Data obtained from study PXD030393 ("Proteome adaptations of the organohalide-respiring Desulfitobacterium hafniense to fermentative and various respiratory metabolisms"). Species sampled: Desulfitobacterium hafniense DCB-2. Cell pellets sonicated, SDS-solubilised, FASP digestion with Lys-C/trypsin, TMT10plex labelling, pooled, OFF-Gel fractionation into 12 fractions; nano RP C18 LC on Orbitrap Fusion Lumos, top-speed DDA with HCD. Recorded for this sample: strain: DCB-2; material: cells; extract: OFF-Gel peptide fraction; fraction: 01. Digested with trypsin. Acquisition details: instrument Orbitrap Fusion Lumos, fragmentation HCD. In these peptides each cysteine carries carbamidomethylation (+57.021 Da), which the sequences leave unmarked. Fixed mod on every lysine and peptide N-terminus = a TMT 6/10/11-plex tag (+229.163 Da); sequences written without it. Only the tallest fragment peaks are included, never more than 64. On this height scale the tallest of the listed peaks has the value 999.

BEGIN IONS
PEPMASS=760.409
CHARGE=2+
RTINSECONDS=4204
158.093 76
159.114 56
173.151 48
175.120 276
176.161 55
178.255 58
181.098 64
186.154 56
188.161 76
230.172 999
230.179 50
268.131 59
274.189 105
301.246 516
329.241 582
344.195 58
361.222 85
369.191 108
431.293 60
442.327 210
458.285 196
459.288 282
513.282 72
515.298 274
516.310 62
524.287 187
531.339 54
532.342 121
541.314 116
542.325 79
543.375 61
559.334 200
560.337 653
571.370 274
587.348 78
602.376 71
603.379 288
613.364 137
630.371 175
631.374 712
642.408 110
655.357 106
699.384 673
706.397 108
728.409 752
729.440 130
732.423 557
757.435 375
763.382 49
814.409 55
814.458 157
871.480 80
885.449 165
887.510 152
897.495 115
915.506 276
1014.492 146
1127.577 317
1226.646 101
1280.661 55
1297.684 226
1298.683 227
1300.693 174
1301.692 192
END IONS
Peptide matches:
- VLEADGTPM[Oxidation]SVR	0.99
Calculated monoisotopic mass: 1518.7915 Da
Matched intensity: 53%
Source protein: DUF1156 domain-containing protein (Dhaf_0638, B8FV57)
Position in protein: 715-726
Organism: Desulfitobacterium hafniense
Neutral mass: 1518.803 Da
Stretches of unproven order: P8-M9
Fragment annotation:
- 158.093: y1-17
- 175.120: y1
- 230.172: tag ion
- 274.189: y2
- 301.246: a1
- 329.241: b1
- 344.195: y3-17
- 361.222: y3
- 442.327: b2
- 541.314: y5-64
- 543.375: a3
- 571.370: b3
- 642.408: b4
- 699.384: y7-64
- 728.409: prec-64^2
- 729.440: a5
- 757.435: b5
- 763.382: y7
- 814.409: y8-64
- 814.458: b6
- 885.449: y9-64
- 887.510: a7
- 897.495: b7-18
- 915.506: b7
- 1014.492: y10-64
- 1127.577: y11-64